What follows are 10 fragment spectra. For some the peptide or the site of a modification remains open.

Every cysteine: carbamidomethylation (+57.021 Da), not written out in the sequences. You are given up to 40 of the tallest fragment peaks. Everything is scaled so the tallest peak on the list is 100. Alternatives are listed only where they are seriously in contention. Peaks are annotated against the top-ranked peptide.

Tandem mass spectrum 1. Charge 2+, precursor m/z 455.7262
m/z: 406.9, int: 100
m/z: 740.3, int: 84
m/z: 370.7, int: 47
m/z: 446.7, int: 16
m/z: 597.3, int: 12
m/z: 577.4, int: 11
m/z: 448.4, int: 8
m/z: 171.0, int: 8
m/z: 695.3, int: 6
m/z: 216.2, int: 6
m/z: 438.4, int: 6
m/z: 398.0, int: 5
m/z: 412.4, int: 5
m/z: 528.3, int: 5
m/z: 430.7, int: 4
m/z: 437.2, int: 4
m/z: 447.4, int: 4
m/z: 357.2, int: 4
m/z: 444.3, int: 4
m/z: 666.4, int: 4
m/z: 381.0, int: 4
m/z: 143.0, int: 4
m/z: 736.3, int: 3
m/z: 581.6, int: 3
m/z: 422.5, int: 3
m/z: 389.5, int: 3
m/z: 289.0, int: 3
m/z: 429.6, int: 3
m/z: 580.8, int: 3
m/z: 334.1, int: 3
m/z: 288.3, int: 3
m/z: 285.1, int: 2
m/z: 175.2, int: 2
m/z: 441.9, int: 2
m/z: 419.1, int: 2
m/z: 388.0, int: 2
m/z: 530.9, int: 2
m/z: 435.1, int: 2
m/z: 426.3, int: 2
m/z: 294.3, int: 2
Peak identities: 175.2 y1, 448.4 y3, 577.4 y4, 740.3 y5, 370.7 y5++, 171.0 b2, 334.1 b3, 736.3 b6, 143.0 a2, 446.7 precursor-H2O++
Possible peptides:
- AVYECLR | 85%
Formula: C39H63N11O12S; Bonds covered: 4 of 6

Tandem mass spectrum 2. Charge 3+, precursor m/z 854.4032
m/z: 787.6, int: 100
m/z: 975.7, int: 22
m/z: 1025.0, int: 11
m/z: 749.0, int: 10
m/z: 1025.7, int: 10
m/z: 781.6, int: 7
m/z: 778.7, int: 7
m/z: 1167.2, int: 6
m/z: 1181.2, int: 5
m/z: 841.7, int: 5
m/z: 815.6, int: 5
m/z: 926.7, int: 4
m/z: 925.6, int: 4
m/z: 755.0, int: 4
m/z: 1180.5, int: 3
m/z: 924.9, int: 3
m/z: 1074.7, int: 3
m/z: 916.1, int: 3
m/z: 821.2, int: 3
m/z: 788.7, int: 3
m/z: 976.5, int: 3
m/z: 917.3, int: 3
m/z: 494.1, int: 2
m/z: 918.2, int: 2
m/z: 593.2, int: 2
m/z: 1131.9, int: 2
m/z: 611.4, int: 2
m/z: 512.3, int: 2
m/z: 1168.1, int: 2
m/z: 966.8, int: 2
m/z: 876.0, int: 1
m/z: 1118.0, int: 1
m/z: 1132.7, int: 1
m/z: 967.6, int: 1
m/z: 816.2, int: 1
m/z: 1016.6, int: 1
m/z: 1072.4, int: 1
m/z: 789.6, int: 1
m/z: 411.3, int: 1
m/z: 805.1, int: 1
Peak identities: no ion series assigned
Possible peptides: unidentified

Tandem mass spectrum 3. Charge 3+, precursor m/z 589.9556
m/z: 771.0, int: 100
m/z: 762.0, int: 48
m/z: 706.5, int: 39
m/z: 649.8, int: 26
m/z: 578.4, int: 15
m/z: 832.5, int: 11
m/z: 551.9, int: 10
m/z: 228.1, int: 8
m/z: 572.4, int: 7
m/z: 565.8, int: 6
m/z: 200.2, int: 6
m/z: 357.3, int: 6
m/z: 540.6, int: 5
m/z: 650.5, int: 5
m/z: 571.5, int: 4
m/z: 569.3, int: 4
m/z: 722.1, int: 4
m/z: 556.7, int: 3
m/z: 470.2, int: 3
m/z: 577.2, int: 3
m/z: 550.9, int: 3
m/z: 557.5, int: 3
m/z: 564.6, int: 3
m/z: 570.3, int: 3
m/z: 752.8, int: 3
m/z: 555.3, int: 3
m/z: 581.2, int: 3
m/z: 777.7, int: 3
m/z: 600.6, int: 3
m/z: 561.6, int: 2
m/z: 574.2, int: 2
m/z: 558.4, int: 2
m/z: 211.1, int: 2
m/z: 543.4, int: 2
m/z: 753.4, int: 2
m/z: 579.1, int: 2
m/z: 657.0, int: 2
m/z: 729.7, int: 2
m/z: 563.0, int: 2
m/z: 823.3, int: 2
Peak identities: 543.4 y10++, 649.8 y12++, 706.5 y13++, 771.0 y14++, 228.1 b2, 357.3 b3, 470.2 b4, 569.3 b5, 722.1 y14-H3PO4++, 211.1 b2-NH3, 753.4 b7-NH3, 200.2 a2, 762.0 y14-H2O++ or b15-H3PO4++
Possible peptides:
- NLEIVNSSSPSS[Phospho]PTKK | 40%
- NLEIVNSSS[Phospho]PSSPTKK | 30%
- NLEIVNSS[Phospho]SPSSPTKK | 5%
- NLEIVNSSSPS[Phospho]SPTKK | 5%

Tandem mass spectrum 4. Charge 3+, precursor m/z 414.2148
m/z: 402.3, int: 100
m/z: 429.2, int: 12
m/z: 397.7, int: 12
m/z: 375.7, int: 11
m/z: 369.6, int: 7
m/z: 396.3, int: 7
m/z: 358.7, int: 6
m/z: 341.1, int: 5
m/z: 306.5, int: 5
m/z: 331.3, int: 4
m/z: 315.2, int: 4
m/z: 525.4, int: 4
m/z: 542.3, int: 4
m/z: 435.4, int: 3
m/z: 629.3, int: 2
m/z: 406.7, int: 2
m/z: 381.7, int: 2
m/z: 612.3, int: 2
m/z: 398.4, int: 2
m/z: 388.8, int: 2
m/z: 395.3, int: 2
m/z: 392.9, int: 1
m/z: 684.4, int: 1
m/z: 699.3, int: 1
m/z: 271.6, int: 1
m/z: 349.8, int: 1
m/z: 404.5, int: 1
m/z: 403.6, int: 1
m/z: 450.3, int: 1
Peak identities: 429.2 y3, 542.3 y4, 629.3 y5, 315.2 y5++, 358.7 y6++, 525.4 b5, 612.3 b6, 331.3 y3-H3PO4, 397.7 b8-H2O++
Possible peptides:
- KVPSLSSLSS[Phospho]R | 85%
- KVPSLSSLS[Phospho]SR | 15%
Formula: C49H90N15O20P; Bonds covered: 4 of 10

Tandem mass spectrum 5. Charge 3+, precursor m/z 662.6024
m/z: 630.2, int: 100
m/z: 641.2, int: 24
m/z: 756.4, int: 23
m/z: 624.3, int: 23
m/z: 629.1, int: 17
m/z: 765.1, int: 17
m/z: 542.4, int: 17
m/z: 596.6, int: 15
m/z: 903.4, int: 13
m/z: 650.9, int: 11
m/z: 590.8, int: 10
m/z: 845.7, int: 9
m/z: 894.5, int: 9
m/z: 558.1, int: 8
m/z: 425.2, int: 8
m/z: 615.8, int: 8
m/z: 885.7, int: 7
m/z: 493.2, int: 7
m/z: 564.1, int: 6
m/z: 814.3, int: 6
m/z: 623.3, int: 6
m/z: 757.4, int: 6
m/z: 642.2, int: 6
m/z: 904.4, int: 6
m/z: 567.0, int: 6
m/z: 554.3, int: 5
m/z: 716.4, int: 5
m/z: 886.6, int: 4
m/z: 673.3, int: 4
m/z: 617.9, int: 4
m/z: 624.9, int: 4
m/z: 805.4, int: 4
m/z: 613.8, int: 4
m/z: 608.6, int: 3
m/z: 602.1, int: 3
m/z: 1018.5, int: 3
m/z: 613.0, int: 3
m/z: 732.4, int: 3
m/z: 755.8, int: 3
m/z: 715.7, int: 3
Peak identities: 425.2 y3, 554.3 y4, 641.2 y5, 756.4 y6, 903.4 y7, 1018.5 y8, 765.1 y12++, 894.5 y14++, 629.1 y15+++, 542.4 b9++, 615.8 b10++, 845.7 y14-H3PO4++, 493.2 b9-H3PO4++, 567.0 b10-H3PO4++, 732.4 b13-H3PO4++, 596.6 y14+++ or y15-H3PO4+++, 624.3 b11-H3PO4++ or y5-NH3, 630.2 precursor-H3PO4+++, 642.2 y5 isotope, 757.4 y6 isotope, 904.4 y7 isotope
Possible peptides:
- TPCVSKS[Phospho]QDFDSEYSR | 60%
- TPCVS[Phospho]KSQDFDSEYSR | 35%

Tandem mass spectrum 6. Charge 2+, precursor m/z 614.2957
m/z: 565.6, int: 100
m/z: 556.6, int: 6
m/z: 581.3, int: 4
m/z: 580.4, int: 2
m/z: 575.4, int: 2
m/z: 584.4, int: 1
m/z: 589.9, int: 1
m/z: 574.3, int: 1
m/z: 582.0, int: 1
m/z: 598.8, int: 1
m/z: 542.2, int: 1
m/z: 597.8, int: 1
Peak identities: 581.3 y5-H2O, 565.6 precursor-H3PO4++
Possible peptides:
- SGGSALRGS[Phospho]LSR | 25%
- SGGSALRGSLS[Phospho]R | 20%
- SGGS[Phospho]ALRGSLSR | 10%

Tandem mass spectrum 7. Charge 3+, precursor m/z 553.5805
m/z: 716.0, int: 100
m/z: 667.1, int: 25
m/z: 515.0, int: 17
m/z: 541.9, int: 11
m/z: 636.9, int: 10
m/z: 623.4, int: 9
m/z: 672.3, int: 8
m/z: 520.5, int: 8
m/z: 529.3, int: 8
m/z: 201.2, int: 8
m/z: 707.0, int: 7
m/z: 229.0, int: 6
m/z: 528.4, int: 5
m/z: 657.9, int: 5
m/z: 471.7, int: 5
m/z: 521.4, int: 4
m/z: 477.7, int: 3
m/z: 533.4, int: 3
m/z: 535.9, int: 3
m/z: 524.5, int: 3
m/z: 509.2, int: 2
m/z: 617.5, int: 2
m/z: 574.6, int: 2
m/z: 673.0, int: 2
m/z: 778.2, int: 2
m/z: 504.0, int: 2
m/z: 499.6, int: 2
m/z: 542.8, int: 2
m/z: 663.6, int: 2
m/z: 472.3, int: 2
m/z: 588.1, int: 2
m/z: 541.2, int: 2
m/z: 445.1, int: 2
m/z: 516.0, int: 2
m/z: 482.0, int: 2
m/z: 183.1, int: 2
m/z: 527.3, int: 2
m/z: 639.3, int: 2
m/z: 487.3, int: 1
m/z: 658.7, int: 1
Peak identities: 636.9 y10++, 672.3 y11++, 716.0 y12++, 229.0 b2, 520.5 y8-H2O++, 623.4 y11-H3PO4++, 667.1 y12-H3PO4++, 201.2 a2, 529.3 y8++ or y4-NH3
Possible peptides:
- DLSASQDS[Phospho]TKEELR | 60%
- DLSASQDST[Phospho]KEELR | 20%
- DLSAS[Phospho]QDSTKEELR | 10%

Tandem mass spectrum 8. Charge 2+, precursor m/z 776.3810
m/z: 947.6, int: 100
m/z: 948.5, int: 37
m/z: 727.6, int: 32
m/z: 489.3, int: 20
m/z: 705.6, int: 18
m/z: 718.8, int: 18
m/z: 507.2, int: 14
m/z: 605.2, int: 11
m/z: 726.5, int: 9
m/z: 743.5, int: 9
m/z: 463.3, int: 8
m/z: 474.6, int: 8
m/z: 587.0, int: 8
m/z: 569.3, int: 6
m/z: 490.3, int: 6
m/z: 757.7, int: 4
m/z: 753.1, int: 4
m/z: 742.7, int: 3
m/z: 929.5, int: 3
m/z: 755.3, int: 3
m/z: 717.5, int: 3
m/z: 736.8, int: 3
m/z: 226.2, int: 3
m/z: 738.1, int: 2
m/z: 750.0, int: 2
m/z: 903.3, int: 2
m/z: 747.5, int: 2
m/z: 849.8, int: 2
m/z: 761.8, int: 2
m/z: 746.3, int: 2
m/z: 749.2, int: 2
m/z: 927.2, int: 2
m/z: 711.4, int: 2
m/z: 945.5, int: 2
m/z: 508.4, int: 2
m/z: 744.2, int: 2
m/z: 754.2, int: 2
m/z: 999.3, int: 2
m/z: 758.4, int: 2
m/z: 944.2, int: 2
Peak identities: 569.3 y5, 947.6 y9, 474.6 y9++, 605.2 b5, 929.5 y9-H2O, 507.2 b5-H3PO4, 727.6 precursor-H3PO4++, 948.5 y9 isotope
Possible peptides:
- [Gln->pyro-Glu]-QTS[Phospho]PKPPPSPSPLR | 85%
- [Gln->pyro-Glu]-QT[Phospho]SPKPPPSPSPLR | 5%
Formula: C66H107N18O23P; Bonds covered: 2 of 13

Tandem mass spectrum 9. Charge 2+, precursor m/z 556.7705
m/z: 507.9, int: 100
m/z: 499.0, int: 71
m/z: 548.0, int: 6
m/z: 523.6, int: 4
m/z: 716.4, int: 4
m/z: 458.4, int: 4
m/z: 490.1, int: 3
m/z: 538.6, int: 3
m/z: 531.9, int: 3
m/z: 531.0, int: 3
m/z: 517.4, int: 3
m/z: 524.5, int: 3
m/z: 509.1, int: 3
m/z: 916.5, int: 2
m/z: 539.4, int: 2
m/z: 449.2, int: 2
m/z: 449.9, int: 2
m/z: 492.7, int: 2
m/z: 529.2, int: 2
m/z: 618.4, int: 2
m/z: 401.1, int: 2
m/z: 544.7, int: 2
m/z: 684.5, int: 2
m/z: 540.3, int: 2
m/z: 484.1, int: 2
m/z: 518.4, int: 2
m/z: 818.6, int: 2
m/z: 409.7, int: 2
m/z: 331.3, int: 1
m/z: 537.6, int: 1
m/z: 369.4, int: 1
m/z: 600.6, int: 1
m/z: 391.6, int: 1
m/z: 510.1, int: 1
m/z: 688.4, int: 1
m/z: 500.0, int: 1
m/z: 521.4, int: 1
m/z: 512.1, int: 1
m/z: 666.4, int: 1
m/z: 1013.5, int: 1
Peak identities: 716.4 y6, 916.5 y8, 331.3 y3-H3PO4, 618.4 y6-H3PO4, 818.6 y8-H3PO4, 458.4 y9-H3PO4++, 507.9 precursor-H3PO4++, 548.0 precursor-H2O++
Possible peptides:
- VPSLSSLSS[Phospho]R | 45%
- VPSLSSLS[Phospho]SR | 45%
- VPSLSS[Phospho]LSSR | 5%

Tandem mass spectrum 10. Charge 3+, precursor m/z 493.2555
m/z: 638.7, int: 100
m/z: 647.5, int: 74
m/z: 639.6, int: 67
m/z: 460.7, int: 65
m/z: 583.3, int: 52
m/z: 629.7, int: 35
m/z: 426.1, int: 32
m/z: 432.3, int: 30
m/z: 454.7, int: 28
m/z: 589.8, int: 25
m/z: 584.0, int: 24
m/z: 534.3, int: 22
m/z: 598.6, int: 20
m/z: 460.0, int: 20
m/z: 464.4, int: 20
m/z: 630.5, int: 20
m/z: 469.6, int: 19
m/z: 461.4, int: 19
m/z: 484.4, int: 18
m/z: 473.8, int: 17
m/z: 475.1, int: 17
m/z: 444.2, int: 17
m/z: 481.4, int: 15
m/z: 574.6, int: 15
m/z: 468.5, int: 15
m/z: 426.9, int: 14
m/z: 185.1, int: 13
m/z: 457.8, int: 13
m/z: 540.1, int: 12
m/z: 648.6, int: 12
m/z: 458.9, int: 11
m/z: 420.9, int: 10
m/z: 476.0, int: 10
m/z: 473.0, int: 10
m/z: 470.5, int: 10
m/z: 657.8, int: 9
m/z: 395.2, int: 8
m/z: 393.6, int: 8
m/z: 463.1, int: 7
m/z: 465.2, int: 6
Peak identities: 540.1 y9++, 583.3 y10++, 647.5 y11++, 185.1 b2, 598.6 y11-H3PO4++, 460.7 precursor-H3PO4+++
Possible peptides:
- ALQSSLRHS[Phospho]GTIK | 50%
- ALQSSLRHSGT[Phospho]IK | 15%
- ALQS[Phospho]SLRHSGTIK | 10%
- ALQSS[Phospho]LRHSGTIK | 10%

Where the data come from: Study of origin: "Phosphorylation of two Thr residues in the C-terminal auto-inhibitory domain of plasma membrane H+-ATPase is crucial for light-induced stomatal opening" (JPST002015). Sample source (organism): Arabidopsis thaliana. The digest was prepared with trypsin. Spectra were acquired on LTQ Orbitrap. Fragment m/z values are accurate only to about 0.5.